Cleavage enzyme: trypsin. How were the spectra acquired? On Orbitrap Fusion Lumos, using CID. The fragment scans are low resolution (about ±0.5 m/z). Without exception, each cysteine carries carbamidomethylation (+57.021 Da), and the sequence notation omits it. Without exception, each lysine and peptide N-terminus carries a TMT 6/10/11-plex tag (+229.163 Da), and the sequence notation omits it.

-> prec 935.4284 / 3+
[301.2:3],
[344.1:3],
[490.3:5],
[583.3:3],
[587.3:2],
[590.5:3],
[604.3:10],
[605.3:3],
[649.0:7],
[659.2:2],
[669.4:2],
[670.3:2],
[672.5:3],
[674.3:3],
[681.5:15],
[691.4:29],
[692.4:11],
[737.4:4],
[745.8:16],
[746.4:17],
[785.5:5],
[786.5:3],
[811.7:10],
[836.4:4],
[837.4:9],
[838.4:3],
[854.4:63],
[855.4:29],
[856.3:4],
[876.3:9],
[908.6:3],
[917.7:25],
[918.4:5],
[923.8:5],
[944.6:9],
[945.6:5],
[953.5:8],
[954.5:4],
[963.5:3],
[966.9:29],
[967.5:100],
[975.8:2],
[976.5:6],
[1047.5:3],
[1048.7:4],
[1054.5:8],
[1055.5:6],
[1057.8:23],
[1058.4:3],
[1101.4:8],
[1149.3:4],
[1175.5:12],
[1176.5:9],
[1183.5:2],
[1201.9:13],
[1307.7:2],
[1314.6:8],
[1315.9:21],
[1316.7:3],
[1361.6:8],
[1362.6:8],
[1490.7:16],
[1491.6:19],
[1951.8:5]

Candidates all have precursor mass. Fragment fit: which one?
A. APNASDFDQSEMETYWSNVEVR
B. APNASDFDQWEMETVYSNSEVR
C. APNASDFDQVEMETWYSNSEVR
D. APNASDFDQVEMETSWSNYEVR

Answer: B, APNASDFDQWEMETVYSNSEVR. Matching the b and y ions to the spectrum gives 6 for A, 16 for B, 10 for C and 7 for D.

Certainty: very strong, 99%
Annotation: 854.4 (y7), 966.9 (b15-18^2), 855.4 (y7 iso1), 691.4 (y6), 917.7 (b14-18^2), 1057.8 (b16^2), 1315.9 (b21^2), 1490.7 (b11), 745.8 (b11^2), 681.5 (b10^2), 1201.9 (b19^2), 1175.5 (b9), 692.4 (y6 iso1), 604.3 (y5), 811.7 (b12^2), 1176.5 (b9 iso1), 837.4 (y7-17), 876.3 (b13^2), 1054.5 (y9), 1314.6 (y11), 1101.4 (b17^2), 953.5 (y8), 1362.6 (b10 iso1), 1361.6 (b10), 1055.5 (y9 iso1), 490.3 (y4), 785.5 (b6), 1048.7 (b16-18^2), 954.5 (y8 iso1), 836.4 (y7-18), 674.3 (y6-17), 301.2 (b1), 605.3 (y5 iso1), 1047.5 (b8), 583.3 (b4), 786.5 (b6 iso1), 838.4 (y7-17 iso1), 670.3 (b5), 587.3 (y5-17), 1183.5 (y10)